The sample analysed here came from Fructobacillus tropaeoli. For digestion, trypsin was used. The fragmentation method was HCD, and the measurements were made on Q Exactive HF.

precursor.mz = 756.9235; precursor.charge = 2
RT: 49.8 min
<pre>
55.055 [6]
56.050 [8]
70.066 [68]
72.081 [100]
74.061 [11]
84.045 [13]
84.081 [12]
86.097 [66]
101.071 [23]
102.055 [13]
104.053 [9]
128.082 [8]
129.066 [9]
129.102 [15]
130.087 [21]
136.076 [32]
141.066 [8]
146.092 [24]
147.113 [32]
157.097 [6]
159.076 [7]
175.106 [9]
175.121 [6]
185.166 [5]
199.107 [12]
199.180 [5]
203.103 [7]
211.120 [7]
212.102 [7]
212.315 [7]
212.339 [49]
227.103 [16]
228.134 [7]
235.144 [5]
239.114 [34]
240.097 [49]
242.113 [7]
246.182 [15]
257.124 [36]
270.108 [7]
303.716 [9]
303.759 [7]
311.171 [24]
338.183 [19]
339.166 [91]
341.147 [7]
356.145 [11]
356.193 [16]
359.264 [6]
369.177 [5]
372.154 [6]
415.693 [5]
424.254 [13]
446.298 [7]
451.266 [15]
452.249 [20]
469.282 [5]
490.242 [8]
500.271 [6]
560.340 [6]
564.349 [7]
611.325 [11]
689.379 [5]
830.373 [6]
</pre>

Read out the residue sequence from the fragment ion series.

The precursor appears at m/z 756.9235 with charge 2+; its neutral mass is 1511.832 Da.

y series, read from the C-terminus, starting from water plus a proton (19.018):
y1 147.113: +128.095 = K
y2 246.182: +99.069 = V
y3 359.264: +113.082 = L/I
y4 446.298: +87.034 = S
y5 560.340: +114.042 = N
y6 689.379: +129.039 = E
Step from the final y ion to the whole peptide (MH+): 823.46 = an open gap

Reading the b ions from the N-terminus, with a proton (1.007) as the start:
b2 257.124: +256.117 = tentatively Q + Q
b3 356.193: +99.069 = V
b4 469.282: +113.089 = L/I

Given the precursor mass, the b ion at 469.282 and the y ion at 689.379 break bonds that are 355.19 apart: an open gap

So far the sequence reads [gap 256.117]VL[gap 355.19]ENSLVK, with masses in place of the unread parts. Read L as L or I.

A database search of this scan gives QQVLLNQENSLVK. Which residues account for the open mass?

QQ weighs 256.117, for the gap of 256.117.
LNQ weighs 355.186, for the gap of 355.19.
Whole peptide: calculated 1511.831 Da, measured 1511.832.

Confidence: 99%
Marked peaks: 72.081 [immonium V], 84.045 [immonium E-H2O], 84.081 [immonium K-NH3], 86.097 [immonium L/I], 101.071 [a1], 102.055 [immonium E], 129.102 [y1-H2O], 130.087 [y1-NH3], 147.113 [y1], 228.134 [int(QV)], 239.114 [b2-H2O], 240.097 [b2-NH3], 246.182 [y2], 257.124 [b2], 338.183 [b3-H2O], 339.166 [b3-NH3], 356.193 [b3], 359.264 [y3], 372.154 [int(NQE)], 446.298 [y4], 451.266 [b4-H2O], 452.249 [b4-NH3], 469.282 [b4], 560.340 [y5], 564.349 [b5-H2O], 689.379 [y6]